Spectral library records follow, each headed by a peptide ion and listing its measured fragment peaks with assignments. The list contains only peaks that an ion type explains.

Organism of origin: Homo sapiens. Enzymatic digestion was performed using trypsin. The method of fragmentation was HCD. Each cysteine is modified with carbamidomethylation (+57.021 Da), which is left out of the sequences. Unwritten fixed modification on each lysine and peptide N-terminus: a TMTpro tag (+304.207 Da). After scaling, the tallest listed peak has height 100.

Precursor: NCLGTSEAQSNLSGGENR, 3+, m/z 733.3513
m/z = 1348.600, I = 11, ann = y13
m/z = 1137.550, I = 19, ann = b8
m/z = 1132.529, I = 26, ann = y11
m/z = 1115.505, I = 9, ann = y11-NH3
m/z = 1066.512, I = 32, ann = b7
m/z = 1061.492, I = 36, ann = y10
m/z = 1044.467, I = 18, ann = y10-NH3
m/z = 937.470, I = 15, ann = b6
m/z = 933.435, I = 81, ann = y9
m/z = 919.459, I = 17, ann = b6-H2O
m/z = 916.407, I = 12, ann = y9-NH3
m/z = 850.439, I = 37, ann = b5
m/z = 846.403, I = 38, ann = y8
m/z = 832.427, I = 9, ann = b5-H2O
m/z = 829.377, I = 8, ann = y8-NH3
m/z = 822.443, I = 8, ann = a5
m/z = 749.390, I = 62, ann = b4
m/z = 692.370, I = 60, ann = b3
m/z = 664.375, I = 14, ann = a3
m/z = 619.277, I = 97, ann = y6
m/z = 579.286, I = 100, ann = b2
m/z = 551.291, I = 22, ann = a2
m/z = 532.245, I = 47, ann = y5
m/z = 475.224, I = 10, ann = y4
m/z = 419.256, I = 37, ann = b1
m/z = 305.213, I = 15, ann = cleaved tag
m/z = 289.161, I = 23, ann = y2
m/z = 272.135, I = 15, ann = y2-NH3
m/z = 217.081, I = 18, ann = internal SE
m/z = 202.082, I = 13, ann = internal SN
m/z = 200.102, I = 14, ann = internal AQ
m/z = 199.071, I = 20, ann = internal SE-H2O
m/z = 189.086, I = 8, ann = internal TS
m/z = 175.118, I = 45, ann = y1
m/z = 171.076, I = 15, ann = internal TS-H2O
m/z = 158.092, I = 19, ann = y1-NH3
Assignment confidence: confident

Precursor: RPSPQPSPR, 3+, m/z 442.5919
m/z = 865.449, I = 100, ann = y8
m/z = 848.420, I = 5, ann = y8-NH3
m/z = 847.441, I = 6, ann = y8-H2O
m/z = 768.397, I = 9, ann = y7
m/z = 681.365, I = 44, ann = y6
m/z = 628.372, I = 25, ann = b3-NH3
m/z = 567.286, I = 10, ann = y5-NH3
m/z = 566.302, I = 12, ann = y5-H2O
m/z = 527.800, I = 21, ann = b7++
m/z = 456.255, I = 68, ann = y4
m/z = 439.228, I = 13, ann = y4-NH3
m/z = 438.245, I = 7, ann = y4-H2O
m/z = 435.758, I = 29, ann = b5++
m/z = 410.202, I = 9, ann = internal PSPQ
m/z = 342.176, I = 5, ann = y3-NH3
m/z = 341.187, I = 6, ann = y6++
m/z = 323.204, I = 9, ann = b3++
m/z = 305.213, I = 12, ann = cleaved tag
m/z = 272.171, I = 19, ann = y2
m/z = 255.144, I = 60, ann = y2-NH3
m/z = 231.161, I = 9, ann = b1++
m/z = 226.118, I = 23, ann = internal PQ
m/z = 198.123, I = 6, ann = internal PQ-CO
m/z = 185.092, I = 10, ann = internal PS
m/z = 175.118, I = 47, ann = y1
m/z = 167.081, I = 12, ann = internal PS-H2O
m/z = 158.092, I = 19, ann = y1-NH3
m/z = 157.097, I = 19, ann = internal PS-CO
Assignment confidence: confident